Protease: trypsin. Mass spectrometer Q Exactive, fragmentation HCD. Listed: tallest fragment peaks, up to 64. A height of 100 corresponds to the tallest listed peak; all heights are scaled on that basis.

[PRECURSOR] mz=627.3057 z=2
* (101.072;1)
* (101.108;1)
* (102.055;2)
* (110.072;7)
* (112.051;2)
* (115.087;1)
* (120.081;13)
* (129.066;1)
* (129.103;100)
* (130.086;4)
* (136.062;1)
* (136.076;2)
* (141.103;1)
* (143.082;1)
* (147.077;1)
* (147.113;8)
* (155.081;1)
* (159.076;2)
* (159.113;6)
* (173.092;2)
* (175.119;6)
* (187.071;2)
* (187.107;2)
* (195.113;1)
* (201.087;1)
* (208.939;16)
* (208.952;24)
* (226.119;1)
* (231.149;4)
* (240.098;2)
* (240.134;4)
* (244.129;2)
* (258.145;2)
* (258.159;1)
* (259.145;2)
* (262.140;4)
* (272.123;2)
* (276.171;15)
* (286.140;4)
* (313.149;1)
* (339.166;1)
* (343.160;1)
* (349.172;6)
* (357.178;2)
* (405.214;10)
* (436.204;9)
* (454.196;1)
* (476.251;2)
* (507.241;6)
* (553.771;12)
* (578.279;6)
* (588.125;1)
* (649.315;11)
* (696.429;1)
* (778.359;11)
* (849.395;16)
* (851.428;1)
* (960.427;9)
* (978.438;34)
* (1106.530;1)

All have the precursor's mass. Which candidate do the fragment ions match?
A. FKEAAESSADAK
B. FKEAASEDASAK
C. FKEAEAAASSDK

C: FKEAEAAASSDK.

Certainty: 99%
What each peak is: 101.108 immonium K | 102.055 immonium E | 115.087 int. AA-CO | 120.081 immonium F | 129.103 y1-H2O | 130.086 y1-NH3 | 143.082 int. AA | 147.113 y1 | 159.076 int. AS | 173.092 int. EA-CO | 201.087 int. EA | 240.134 int. KE-H2O | 244.129 y2-H2O | 258.145 int. KE | 258.159 b2-H2O | 259.145 b2-NH3 | 262.140 y2 | 272.123 int. AEA | 276.171 b2 | 343.160 int. AEAA | 349.172 y3 | 405.214 b3 | 436.204 y4 | 476.251 b4 | 507.241 y5 | 553.771 y11²⁺ | 578.279 y6 | 649.315 y7 | 778.359 y8 | 849.395 y9 | 960.427 y10-H2O | 978.438 y10 | 1106.530 y11